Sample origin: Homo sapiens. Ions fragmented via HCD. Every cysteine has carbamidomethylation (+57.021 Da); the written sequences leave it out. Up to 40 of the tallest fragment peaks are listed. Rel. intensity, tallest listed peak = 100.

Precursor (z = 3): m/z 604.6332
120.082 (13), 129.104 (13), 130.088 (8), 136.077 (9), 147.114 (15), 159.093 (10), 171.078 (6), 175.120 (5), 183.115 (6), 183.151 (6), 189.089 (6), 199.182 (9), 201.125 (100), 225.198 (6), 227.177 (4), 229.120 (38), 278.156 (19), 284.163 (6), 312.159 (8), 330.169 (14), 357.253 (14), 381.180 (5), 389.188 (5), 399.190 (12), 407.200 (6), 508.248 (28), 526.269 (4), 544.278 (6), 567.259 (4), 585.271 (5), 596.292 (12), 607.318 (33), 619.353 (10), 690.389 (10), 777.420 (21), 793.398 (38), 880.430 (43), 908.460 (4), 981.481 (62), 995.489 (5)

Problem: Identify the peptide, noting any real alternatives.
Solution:
* LADFRDLTSWVTEMK, fairly high

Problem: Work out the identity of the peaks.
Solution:
mz,ion
120.082,immonium F
129.104,y1-H2O
130.088,y1-NH3
147.114,y1
159.093,immonium W
171.078,int TS-H2O
183.115,int VT-H2O
189.089,int TS
201.125,int VT
229.120,int DL
278.156,y2
312.159,int DLT-H2O
330.169,int DLT
389.188,y3-H2O
407.200,y3
508.248,y4
596.292,y10-H2O++
607.318,y5
793.398,y6
880.430,y7
981.481,y8

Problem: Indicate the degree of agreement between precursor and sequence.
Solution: The calculated m/z is 604.6381, so the error is -8.0 ppm.

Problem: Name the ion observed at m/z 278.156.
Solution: Peak at m/z 278.156, assigned y2: the last 2 residues (MK), charge 1+.